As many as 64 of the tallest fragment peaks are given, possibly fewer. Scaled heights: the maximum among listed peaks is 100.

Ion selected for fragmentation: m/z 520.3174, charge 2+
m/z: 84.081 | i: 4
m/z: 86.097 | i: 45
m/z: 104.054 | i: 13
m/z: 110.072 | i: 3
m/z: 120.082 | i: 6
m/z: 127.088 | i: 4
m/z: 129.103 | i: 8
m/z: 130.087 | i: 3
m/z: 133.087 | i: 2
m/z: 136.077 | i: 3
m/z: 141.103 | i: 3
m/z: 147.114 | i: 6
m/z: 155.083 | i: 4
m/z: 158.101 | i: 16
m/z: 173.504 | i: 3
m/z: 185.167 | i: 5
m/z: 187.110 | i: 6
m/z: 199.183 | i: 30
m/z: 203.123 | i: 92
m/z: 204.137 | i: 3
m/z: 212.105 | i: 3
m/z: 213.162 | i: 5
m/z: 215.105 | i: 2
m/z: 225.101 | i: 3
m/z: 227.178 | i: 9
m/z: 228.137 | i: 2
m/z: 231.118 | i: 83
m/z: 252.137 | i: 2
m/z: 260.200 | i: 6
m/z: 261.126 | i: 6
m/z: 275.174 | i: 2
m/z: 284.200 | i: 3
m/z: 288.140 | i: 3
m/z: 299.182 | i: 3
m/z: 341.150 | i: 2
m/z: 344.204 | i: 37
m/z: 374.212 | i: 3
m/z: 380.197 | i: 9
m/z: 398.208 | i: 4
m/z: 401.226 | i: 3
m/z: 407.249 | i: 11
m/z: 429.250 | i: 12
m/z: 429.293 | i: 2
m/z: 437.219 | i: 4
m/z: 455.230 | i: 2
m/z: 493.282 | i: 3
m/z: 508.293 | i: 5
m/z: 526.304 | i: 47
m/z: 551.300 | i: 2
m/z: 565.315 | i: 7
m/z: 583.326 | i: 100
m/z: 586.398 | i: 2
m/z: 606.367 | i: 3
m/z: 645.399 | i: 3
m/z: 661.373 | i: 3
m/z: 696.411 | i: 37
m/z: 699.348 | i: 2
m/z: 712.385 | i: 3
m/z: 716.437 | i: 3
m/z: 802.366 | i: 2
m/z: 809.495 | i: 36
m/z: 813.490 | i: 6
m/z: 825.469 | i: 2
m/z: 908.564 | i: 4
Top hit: unassigned
Observed mass: 1038.620 Da

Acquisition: The sample is from Saccharomyces cerevisiae. Yeast OrthoRep populations carrying the Arabidopsis methionine synthases AtMS1 or AtMS2 were continuously evolved under rising selenomethionine in methionine-free medium. Label-free untargeted proteomics compared evolved with unevolved (starter) populations of each enzyme to assess target enzyme abundance and host methionine metabolic adaptation. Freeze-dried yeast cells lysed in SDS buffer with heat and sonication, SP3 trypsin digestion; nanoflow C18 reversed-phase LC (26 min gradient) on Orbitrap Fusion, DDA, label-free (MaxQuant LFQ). Enzyme used for proteolysis: trypsin. Peptide fragmentation: HCD.